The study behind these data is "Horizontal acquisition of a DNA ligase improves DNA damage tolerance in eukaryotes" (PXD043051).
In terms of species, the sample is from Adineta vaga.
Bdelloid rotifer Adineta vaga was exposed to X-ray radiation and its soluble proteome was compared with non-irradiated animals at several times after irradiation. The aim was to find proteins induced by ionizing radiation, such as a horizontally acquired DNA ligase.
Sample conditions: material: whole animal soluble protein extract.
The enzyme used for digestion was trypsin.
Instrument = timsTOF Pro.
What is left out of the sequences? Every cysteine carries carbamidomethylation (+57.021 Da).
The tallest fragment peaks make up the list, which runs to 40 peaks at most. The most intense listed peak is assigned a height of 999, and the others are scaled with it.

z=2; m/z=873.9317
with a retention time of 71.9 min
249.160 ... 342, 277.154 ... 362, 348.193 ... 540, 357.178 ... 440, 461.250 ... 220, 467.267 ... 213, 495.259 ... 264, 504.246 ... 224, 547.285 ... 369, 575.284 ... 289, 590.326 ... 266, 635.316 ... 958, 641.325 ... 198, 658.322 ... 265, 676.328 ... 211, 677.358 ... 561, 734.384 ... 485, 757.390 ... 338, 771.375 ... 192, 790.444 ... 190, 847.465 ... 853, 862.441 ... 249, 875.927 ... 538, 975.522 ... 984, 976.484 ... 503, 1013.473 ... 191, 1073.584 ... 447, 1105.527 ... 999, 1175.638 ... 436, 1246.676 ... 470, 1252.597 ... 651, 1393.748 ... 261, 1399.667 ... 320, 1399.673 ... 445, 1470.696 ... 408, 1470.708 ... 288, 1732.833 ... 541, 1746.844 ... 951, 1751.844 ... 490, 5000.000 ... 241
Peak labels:
461.250 y3 +WQK
635.316 y5 +SS
734.384 y6 +V
862.441 y7 +Q
976.484 y8 +N
1105.527 y9 +E
1252.597 y10 +F
1399.667 y11 +F
1470.696 y12 +A
277.154 b2 +YI
348.193 b3 +A
495.259 b4 +F
771.375 b6 +FE
1013.473 b8 +NQ
249.160 a2
467.267 a4
1746.844 precursor
Best match: YIAFFENQVSSWQK, probability 99%
Modified residues: none
Molecular formula: C83H115N19O23
Calculated mass: 1745.8413 Da
Error: +4.3 ppm
Intensity explained: 46%
Observed mass: 1745.849 Da